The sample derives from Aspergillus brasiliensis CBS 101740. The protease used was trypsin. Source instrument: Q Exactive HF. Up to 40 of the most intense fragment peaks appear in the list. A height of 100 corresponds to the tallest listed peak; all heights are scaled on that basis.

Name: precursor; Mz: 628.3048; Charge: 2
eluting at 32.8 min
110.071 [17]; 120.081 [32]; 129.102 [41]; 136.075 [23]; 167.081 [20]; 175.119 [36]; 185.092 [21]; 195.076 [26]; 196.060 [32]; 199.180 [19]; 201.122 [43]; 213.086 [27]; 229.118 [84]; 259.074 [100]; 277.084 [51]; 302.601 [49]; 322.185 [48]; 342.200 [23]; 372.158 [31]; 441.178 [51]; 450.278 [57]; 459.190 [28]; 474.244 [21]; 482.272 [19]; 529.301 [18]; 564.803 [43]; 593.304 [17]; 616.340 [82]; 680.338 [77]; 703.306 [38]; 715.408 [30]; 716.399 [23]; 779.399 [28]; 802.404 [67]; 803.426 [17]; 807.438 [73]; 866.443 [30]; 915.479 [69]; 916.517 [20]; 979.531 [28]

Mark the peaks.
- 259.074: b2-H2O
- 616.340: y6-CH4SO
- 680.338: y6
- 277.084: b2
- 175.119: y1
- 372.158: b3-H2O
- 866.443: y8
- 715.408: y7-CH4SO
- 459.190: b4-H2O
- 779.399: y7
- 979.531: y9
- 213.086: b2-CH4SO
- 593.304: y5

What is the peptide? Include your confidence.
* EM[Oxidation]LSVSGTIM[Oxidation]R (prob. 99%)